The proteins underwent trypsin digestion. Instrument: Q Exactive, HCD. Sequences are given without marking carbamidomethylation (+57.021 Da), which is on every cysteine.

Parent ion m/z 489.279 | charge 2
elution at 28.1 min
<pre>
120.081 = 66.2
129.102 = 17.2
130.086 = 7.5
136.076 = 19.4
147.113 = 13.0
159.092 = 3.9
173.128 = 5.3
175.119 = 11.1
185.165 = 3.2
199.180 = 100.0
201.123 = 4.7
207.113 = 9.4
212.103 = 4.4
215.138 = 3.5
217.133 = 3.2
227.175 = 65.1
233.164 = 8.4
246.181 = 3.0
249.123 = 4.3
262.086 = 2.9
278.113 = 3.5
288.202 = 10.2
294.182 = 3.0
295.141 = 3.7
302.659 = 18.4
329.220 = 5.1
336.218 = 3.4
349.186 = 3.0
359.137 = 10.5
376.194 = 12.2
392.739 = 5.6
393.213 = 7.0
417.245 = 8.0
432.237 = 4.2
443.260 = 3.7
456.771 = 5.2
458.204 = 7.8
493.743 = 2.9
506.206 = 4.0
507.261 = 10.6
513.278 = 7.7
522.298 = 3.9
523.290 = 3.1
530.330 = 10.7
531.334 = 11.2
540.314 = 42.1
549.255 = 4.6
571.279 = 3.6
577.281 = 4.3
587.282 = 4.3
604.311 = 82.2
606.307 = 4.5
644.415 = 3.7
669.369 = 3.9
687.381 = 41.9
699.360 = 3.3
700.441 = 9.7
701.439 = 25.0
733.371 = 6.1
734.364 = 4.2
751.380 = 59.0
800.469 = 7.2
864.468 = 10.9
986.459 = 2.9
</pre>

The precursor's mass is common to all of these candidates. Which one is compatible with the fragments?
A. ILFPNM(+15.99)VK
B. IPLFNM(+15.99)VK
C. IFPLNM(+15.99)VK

Which one? A, ILFPNM(+15.99)VK. Totals of matched b and y ions: 10 for A, 5 for B and 5 for C.

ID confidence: secure, 99%
Peak identities:
120.081  imm F
129.102  y1-H2O+
130.086  y1-NH3+
147.113  y1+
199.180  a2+
212.103  int(PN)
227.175  b2+
246.181  y2+
262.086  int(NM(+15.99))
302.659  y5++
329.220  y3-CH4SO+
359.137  int(PNM(+15.99))
376.194  y6++
393.213  y3+
443.260  y4-CH4SO+
458.204  int(PNM(+15.99)V)
506.206  int(FPNM(+15.99))
507.261  y4+
540.314  y5-CH4SO+
587.282  y5-NH3+
604.311  y5+
687.381  y6-CH4SO+
751.380  y6+
800.469  y7-CH4SO+
864.468  y7+